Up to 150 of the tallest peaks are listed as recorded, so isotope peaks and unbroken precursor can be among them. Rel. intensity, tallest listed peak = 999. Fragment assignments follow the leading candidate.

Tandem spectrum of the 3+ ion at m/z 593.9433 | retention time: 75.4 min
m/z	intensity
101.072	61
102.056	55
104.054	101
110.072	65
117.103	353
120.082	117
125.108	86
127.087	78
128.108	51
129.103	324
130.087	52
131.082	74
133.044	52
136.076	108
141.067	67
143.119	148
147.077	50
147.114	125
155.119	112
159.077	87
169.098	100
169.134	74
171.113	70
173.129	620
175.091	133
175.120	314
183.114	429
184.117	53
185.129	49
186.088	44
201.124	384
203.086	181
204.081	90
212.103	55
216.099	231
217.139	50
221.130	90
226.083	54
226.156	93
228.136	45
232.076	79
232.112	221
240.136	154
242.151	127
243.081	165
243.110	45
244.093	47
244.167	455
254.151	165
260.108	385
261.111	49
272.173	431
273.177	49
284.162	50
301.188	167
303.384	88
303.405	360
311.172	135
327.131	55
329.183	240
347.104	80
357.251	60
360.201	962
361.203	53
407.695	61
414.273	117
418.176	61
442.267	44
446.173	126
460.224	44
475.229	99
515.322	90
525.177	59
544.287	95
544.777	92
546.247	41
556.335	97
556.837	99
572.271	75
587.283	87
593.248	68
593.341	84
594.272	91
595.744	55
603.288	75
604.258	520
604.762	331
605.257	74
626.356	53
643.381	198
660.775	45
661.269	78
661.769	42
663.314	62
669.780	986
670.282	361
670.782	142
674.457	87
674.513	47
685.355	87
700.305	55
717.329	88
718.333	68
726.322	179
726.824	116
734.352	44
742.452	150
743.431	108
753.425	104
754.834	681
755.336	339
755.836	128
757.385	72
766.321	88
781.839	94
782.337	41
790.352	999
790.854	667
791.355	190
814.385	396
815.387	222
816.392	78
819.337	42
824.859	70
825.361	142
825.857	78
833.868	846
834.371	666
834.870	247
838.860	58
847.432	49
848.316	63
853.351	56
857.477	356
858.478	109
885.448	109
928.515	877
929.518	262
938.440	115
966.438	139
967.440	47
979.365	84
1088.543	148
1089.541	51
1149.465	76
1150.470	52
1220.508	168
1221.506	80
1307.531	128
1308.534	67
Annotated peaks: immonium Q at 101.072; immonium M at 104.054; internal SA-CO at 131.082; internal SA-H2O at 141.067; internal GL-CO at 143.119; internal SA at 159.077; internal GL at 171.113; a2 at 173.129; y1 at 175.120; b2-H2O at 183.114; b2-H2O 13C at 184.117; internal AN at 186.088; b2 at 201.124; internal PN at 212.103; internal SAG at 216.099; internal AGL at 242.151; internal NQ at 243.110; internal QD at 244.093; a3 at 244.167; b3-H2O at 254.151; internal MGA at 260.108; internal MGA 13C at 261.111; a4 at 301.188; b4-H2O at 311.172; b4 at 329.183; y3 at 360.201; y3 13C at 361.203; y7²⁺ at 407.695; a5 at 414.273; b5 at 442.267; y4 at 475.229; y11-NH3²⁺ at 595.744; y5 at 603.288; y11²⁺ at 604.258; y11²⁺ 13C at 604.762; y12-H2O²⁺ at 660.775; y12-NH3²⁺ at 661.269; y12-NH3²⁺ 13C at 661.769; y12²⁺ at 669.780; y12²⁺ 13C at 670.282; y12²⁺ 13C2 at 670.782; y6-NH3 at 700.305; y6 at 717.329; y6 13C at 718.333; y13²⁺ at 726.322; y13²⁺ 13C at 726.824; y14²⁺ at 754.834; y14²⁺ 13C at 755.336; y14²⁺ 13C2 at 755.836; y15-NH3²⁺ at 781.839; y15-NH3²⁺ 13C at 782.337; y15²⁺ at 790.352; y15²⁺ 13C at 790.854; y15²⁺ 13C2 at 791.355; y7 at 814.385; y7 13C at 815.387; y7 13C2 at 816.392; y16-H2O²⁺ at 824.859; y16-NH3²⁺ at 825.361; y16-NH3²⁺ 13C at 825.857; y16²⁺ at 833.868; y16²⁺ 13C at 834.371; y16²⁺ 13C2 at 834.870; a10 at 938.440; b10 at 966.438; b10 13C at 967.440
Peptide: LSAGLMGANEPNQDGQR plus a sodium ion in place of a proton (+21.982 Da), site not determined
Confidence: high
Organism: Drosophila melanogaster

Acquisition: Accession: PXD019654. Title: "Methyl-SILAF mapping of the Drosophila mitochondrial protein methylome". The sample was sourced from Drosophila melanogaster. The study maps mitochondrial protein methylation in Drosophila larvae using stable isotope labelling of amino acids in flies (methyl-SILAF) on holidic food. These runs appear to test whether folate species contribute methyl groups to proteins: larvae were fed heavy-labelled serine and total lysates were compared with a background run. The protease here was trypsin. Fragmentation was done with HCD.